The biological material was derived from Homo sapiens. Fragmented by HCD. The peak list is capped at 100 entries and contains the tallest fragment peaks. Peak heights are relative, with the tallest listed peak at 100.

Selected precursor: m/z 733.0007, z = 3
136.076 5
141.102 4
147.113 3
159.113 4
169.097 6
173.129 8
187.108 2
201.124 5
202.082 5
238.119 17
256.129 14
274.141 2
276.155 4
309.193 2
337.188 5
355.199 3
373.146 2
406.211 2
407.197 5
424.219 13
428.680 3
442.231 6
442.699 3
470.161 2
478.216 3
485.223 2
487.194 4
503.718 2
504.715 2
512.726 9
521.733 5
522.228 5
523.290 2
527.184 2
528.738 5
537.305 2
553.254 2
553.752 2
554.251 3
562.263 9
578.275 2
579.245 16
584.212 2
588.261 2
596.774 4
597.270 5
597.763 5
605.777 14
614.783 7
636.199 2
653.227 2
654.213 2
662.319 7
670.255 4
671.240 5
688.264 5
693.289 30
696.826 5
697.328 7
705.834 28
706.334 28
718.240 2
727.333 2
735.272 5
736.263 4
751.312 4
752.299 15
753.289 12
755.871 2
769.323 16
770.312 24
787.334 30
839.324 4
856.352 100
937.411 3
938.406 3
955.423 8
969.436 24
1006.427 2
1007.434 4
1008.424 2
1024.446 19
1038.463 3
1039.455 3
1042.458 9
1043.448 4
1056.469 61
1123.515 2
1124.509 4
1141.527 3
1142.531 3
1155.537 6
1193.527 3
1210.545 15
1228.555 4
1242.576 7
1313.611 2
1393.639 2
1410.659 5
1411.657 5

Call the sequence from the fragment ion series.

The uncharged mass of the precursor at m/z 733.0007 (3+) is 2195.980 Da.

With water plus a proton (19.018) as the starting point, the y ladder from the C-terminus reads:
y1 147.113: +128.095 = K
y2 276.155: +129.042 = E
y3 407.197: +131.042 = M
y4 522.228: +115.031 = D
y5 579.245: +57.017 = G
y6 693.289: +114.044 = N
y7 856.352: +163.063 = Y
y8 969.436: +113.084 = L/I
y9 1056.469: +87.033 = S
y10 1155.537: +99.068 = V
y11 1242.576: +87.039 = S
y12 1313.611: +71.035 = A
y13 1410.659: +97.048 = P
Delta mass, final y ion to intact peptide (MH+): 786.33 = a stretch that the mass alone does not identify

b series | from N-terminus | start H+ (1.007):
b2 202.082: +201.075 = possibly N + S (order not shown)
b4 373.146: +171.064 = possibly G + N (order not shown)
b5 487.194: +114.048 = N
b 688.264: +201.070 = possibly N + S (order not shown)
b 787.334: +99.070 = V
b 955.423: +168.089 = possibly A + P (order not shown)
b 1042.458: +87.035 = S
b 1141.527: +99.069 = V
b 1228.555: +87.028 = S

Result: (201.075 Da)(171.064 Da)N(201.070 Da)VPASVSLYNGDMEK, incomplete where a mass is shown. Mass does not tell L from I, so L stands for either.

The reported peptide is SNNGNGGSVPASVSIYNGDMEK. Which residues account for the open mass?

201.075 = SN (calculated 201.075)
171.064 = NG (calculated 171.064)
201.070 = GGS (calculated 201.075)
Whole peptide: calculated 2195.975 Da, measured 2195.980.

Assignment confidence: 99%
Fragment annotation: y1 at 147.11; y2 at 276.16; y3 at 407.20; y4 at 522.23; y5 at 579.25; y6 at 693.29; y7 at 856.35; y7²⁺ at 428.68; y8 at 969.44; y8²⁺ at 485.22; y9 at 1056.47; y9²⁺ at 528.74; y10 at 1155.54; y10²⁺ at 578.28; y11 at 1242.58; y12 at 1313.61; y13 at 1410.66; y13²⁺ at 705.83; b2 at 202.08; b4 at 373.15; b5 at 487.19; b8 at 688.26; b9 at 787.33; b11 at 955.42; b12 at 1042.46; b13 at 1141.53; b14 at 1228.56; y7-NH3 at 839.32; y9-H2O at 1038.46; y13-NH3 at 1393.64; y13-H2O²⁺ at 696.83; b5-NH3 at 470.16; b6-NH3 at 527.18; b7-NH3 at 584.21; b8-H2O at 670.26; b8-NH3 at 671.24; b9-H2O at 769.32; b9-NH3 at 770.31; b11-H2O at 937.41; b11-NH3 at 938.41; b12-H2O at 1024.45; b13-H2O at 1123.52; b13-NH3 at 1124.51; b14-H2O at 1210.55; internal-PA-CO at 141.10; internal-SV-CO at 159.11; internal-PA at 169.10; internal-SI-CO at 173.13; internal-SV at 187.11; internal-SI at 201.12; internal-PAS-H2O at 238.12; internal-PAS at 256.13; internal-SVS at 274.14; internal-SVPA at 355.20; internal-PASVS at 442.23; imm Y at 136.08; y13-H2O²⁺ isotope at 697.33; y13²⁺ isotope at 706.33; b13 isotope at 1142.53; y13 isotope at 1411.66